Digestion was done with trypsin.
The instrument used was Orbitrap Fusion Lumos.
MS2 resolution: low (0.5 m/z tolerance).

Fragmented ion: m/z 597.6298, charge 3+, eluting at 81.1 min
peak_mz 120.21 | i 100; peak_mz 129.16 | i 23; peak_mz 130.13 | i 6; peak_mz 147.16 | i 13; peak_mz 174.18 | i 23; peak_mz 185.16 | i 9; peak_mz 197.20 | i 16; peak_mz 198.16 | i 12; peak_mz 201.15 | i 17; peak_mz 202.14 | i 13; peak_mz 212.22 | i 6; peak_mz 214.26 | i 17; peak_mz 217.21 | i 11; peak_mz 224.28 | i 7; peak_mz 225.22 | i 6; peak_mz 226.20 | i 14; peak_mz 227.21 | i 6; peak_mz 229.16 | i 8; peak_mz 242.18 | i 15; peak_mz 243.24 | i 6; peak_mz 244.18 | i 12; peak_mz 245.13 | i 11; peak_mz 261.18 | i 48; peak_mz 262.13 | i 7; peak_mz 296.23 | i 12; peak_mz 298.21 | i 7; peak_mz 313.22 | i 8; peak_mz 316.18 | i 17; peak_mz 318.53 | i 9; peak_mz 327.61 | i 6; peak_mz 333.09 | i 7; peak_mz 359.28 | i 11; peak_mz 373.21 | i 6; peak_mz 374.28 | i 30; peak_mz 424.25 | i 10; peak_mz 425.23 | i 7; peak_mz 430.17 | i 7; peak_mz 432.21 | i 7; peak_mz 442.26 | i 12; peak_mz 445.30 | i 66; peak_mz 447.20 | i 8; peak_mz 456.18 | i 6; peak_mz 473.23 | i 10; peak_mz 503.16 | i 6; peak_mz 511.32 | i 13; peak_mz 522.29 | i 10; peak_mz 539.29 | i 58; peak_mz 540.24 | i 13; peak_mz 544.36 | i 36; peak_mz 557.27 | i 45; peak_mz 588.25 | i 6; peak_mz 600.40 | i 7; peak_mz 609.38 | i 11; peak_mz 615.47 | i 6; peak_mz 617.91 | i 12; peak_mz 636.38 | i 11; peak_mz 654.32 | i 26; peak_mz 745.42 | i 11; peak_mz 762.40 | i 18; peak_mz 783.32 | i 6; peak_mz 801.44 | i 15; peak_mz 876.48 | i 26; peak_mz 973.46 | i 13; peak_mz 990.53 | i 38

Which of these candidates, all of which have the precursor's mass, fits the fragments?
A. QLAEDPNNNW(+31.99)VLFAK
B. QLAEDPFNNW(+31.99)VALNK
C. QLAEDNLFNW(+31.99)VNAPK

Answer: B, QLAEDPFNNW(+31.99)VALNK.

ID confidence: very likely, 90%
Fragment annotation:
imm(F): 120.21
y4: 445.30
b5-H2O: 539.29
y2: 261.18
b5: 557.27
y8: 990.53
y5: 544.36
y3: 374.28
b6: 654.32
y7: 876.48
y1-H2O: 129.16
y6: 762.40
b2: 242.18
b7: 801.44
y8-NH3: 973.46
y1: 147.16
b4: 442.26
y10++: 617.91
b3-NH3: 296.23
y2-NH3: 244.18
b6-H2O: 636.38
y6-NH3: 745.42
b4-H2O: 424.25
b3: 313.22
b10-H2O++: 615.47
b7-H2O: 783.32